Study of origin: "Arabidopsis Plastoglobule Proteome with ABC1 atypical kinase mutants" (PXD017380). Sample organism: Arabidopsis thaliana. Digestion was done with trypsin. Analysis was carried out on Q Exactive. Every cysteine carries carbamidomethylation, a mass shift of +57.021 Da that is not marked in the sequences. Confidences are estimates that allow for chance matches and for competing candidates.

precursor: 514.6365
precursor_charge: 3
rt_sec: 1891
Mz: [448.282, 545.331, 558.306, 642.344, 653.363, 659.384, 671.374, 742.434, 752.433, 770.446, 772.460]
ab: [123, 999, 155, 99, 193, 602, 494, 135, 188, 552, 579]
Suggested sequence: INKDSLVLNPSLTK (confidence 90%)
PTMs: none; Theoretical neutral mass: 1540.8825 Da; Mass error: +3.4 ppm; Matched intensity: 93%; Protein: Protein TIC 214 (TIC214, P56785); Residues: 1246-1259; Taxon: Arabidopsis thaliana
Ions assigned:
- 448.282: y4
- 545.331: y5
- 642.344: y6-NH3
- 653.363: b6-H2O
- 659.384: y6
- 671.374: b6
- 752.433: b7-H2O
- 770.446: b7
- 772.460: y7